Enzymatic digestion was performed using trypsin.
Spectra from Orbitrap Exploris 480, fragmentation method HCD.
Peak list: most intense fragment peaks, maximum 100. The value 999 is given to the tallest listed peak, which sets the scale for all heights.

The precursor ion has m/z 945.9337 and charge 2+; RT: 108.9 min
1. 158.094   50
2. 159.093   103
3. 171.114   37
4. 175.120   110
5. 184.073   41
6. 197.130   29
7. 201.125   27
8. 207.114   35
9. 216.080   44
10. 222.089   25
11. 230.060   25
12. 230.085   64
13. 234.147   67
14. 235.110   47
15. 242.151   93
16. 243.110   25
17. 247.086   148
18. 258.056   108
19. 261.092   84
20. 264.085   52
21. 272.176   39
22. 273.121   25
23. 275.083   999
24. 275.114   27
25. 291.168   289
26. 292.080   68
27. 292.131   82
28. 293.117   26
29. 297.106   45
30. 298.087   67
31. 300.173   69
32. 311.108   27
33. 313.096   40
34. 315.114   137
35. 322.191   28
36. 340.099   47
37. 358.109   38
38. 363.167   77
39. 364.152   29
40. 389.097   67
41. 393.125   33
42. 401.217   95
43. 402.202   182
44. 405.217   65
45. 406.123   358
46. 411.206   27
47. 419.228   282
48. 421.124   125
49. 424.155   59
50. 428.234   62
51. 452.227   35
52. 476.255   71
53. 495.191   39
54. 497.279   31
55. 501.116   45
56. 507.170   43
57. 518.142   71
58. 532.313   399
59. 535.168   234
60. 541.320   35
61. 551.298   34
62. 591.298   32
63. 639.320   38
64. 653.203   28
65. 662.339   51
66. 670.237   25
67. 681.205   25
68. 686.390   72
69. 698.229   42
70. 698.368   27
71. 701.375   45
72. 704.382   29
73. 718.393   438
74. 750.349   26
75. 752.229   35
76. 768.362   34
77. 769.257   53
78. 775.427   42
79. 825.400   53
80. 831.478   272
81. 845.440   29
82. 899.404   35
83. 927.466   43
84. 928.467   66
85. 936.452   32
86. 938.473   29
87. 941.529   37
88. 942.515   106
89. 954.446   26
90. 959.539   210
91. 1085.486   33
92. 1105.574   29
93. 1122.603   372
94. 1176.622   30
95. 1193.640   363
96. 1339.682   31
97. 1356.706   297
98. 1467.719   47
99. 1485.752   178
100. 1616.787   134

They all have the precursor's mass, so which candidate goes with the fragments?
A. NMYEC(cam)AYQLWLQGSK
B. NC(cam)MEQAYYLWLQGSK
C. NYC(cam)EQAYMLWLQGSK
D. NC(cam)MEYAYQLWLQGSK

NC(cam)MEYAYQLWLQGSK, option D.

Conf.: 99%
Fragment assignments: 234.15 (y2 +SK), 291.17 (y3 +G), 419.23 (y4 +Q), 532.31 (y5 +L), 718.39 (y6 +W), 831.48 (y7 +L), 959.54 (y8 +Q), 1122.60 (y9 +Y), 1193.64 (y10 +A), 1356.71 (y11 +Y), 1485.75 (y12 +E), 1616.79 (y13 +M), 275.08 (b2 +NC(cam)), 406.12 (b3 +M), 535.17 (b4 +E), 698.23 (b5 +Y), 401.22 (y4-H2O), 402.20 (y4-NH3), 941.53 (y8-H2O), 942.52 (y8-NH3), 1105.57 (y9-NH3), 1176.62 (y10-NH3), 1339.68 (y11-NH3), 258.06 (b2-NH3), 389.10 (b3-NH3), 518.14 (b4-NH3), 681.21 (b5-NH3), 247.09 (a2), 507.17 (a4), 670.24 (a5), 207.11 (internal-YA-CO), 235.11 (internal-YA), 242.15 (internal-QL), 261.09 (internal-ME), 264.09 (internal-C(cam)M-CO), 272.18 (internal-LW-CO), 273.12 (internal-QGS), 292.08 (internal-C(cam)M), 292.13 (internal-YQ), 293.12 (internal-EY), 300.17 (internal-LW), 363.17 (internal-AYQ), 364.15 (internal-EYA), 405.22 (internal-YQL), 421.12 (internal-C(cam)ME), 424.16 (internal-MEY), 428.23 (internal-QLW), 476.26 (internal-AYQL), 495.19 (internal-MEYA), 541.32 (internal-QLWL), 591.30 (internal-YQLW), 159.09 (imm. W)